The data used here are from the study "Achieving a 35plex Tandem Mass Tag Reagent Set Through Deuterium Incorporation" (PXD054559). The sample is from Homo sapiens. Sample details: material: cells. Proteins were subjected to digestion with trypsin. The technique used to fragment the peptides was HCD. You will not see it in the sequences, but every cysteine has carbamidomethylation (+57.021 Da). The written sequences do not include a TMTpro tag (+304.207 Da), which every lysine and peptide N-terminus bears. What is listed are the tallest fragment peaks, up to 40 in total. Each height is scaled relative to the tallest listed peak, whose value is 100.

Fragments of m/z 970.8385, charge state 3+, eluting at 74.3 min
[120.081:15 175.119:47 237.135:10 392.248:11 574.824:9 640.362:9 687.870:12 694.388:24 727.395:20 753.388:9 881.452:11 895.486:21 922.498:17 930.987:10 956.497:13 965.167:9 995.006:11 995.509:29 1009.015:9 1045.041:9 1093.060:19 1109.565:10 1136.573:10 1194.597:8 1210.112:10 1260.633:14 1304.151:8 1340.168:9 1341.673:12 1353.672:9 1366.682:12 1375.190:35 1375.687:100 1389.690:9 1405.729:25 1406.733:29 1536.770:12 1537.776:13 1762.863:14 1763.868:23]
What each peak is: y1 +R 175.119, y6 694.388, y8 +VE 922.498, y13 1405.729, y14 +M 1536.770, y16 +PE 1762.863, b1 +S 392.248, b3 +TF 640.362, b4 +S 727.395, b6 +PA 895.486, b8 2+ +PR 574.824, b10 2+ +PE 687.870, b11 2+ +M 753.388, b16 2+ 995.006, b20-NH3 2+ 1194.597, p-NH3 3+ 965.167, imm F 120.081, y13 M+1 1406.733, y14 M+1 1537.776, y16 M+1 1763.868
Ranking:
1. STFSPAPRPEMPGTVEVESTFLAR, probability 90%
Calculated mass: 2909.4918 Da
Mass error: +0.6 ppm
Intensity explained: 49%
Backbone bonds with an ion: 10 of 23
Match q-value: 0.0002
Taxon: Homo sapiens
Measured neutral mass: 2909.494 Da